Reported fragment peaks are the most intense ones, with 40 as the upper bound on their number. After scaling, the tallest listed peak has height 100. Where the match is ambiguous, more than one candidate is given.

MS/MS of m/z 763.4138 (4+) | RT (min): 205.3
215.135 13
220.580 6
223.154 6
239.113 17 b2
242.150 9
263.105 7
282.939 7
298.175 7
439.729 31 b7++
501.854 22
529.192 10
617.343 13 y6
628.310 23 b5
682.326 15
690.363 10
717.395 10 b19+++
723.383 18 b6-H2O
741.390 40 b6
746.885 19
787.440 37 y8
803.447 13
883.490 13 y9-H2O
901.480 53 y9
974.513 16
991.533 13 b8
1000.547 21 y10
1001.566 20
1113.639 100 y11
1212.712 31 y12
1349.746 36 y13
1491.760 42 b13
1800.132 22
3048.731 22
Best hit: HTFEIIHLLSGENPIHVLVNAVLNSGAR
Posterior probability: 90%
Other candidates: none close
Modified residues: none
Calculated mass: 3049.6461 Da
Mass error: -6.6 ppm
Backbone bonds with an ion: 13 of 27
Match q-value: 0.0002
Protein match: Putative 40s ribosomal protein S5 (G4V605)
Protein positions: 85-112
Taxon: Schistosoma mansoni
Neutral mass: 3049.626 Da

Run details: The sample comes from Schistosoma mansoni. Digestion enzyme: trypsin.